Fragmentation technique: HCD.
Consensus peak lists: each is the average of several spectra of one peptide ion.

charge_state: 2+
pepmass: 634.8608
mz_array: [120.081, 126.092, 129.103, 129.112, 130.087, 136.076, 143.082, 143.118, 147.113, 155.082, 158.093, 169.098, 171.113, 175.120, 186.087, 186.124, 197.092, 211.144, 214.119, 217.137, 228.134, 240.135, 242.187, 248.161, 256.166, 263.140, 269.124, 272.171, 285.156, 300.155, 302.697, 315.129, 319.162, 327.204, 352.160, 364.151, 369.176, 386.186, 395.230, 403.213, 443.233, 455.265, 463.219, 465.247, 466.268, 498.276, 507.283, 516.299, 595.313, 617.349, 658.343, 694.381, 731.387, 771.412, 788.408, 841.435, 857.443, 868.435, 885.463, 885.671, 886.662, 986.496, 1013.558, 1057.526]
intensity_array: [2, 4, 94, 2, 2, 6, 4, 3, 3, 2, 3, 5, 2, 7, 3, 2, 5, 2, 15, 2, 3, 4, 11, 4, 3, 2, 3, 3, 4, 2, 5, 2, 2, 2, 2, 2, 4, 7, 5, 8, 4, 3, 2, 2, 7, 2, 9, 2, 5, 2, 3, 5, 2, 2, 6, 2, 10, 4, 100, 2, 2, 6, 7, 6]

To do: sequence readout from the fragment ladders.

The precursor has m/z 634.8608 and charge 2+, which gives a neutral mass of 1267.707 Da.

y ions read from the C-terminal end; the starting point is water plus a proton (19.018):
y1 175.120: +156.102 = R
y3 403.213: +228.093 = tentatively D + L/I, or E + V, or M + P, or N + N, order unknown
y4 516.299: +113.086 = L/I
y5 617.349: +101.050 = T
y6 731.387: +114.038 = N
y7 788.408: +57.021 = G
y8 885.463: +97.055 = P
y9 1013.558: +128.095 = K
From the last y ion to the whole peptide (MH+): 255.16 = tentatively R + V, order unknown

In the b series, reading runs from the N-terminus and begins at a proton (1.007):
b2 143.082: +142.075 = a mass that would fit A + A
b3 256.166: +113.084 = L/I

Combined: {142.075}LKPGNTL{228.093}R. These steps give only the mass of each gap. Leu and Ile weigh the same, so both are written L.

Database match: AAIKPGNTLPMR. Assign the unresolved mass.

The gap of 142.075 is AA, calculated 142.074.
The gap of 228.093 is PM, calculated 228.093.
Total: 1267.707 Da calculated, 1267.707 Da from the precursor.

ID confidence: secure
Labelled peaks: [(175.120, "y1"), (403.213, "y3"), (516.299, "y4"), (617.349, "y5"), (731.387, "y6"), (788.408, "y7"), (885.463, "y8"), (443.233, "y8(2+)"), (1013.558, "y9"), (507.283, "y9(2+)"), (143.082, "b2"), (256.166, "b3"), (158.093, "y1-17"), (386.186, "y3-17"), (868.435, "y8-17"), (498.276, "y9-18(2+)"), (269.124, "int. PGN"), (129.112, "imm R")]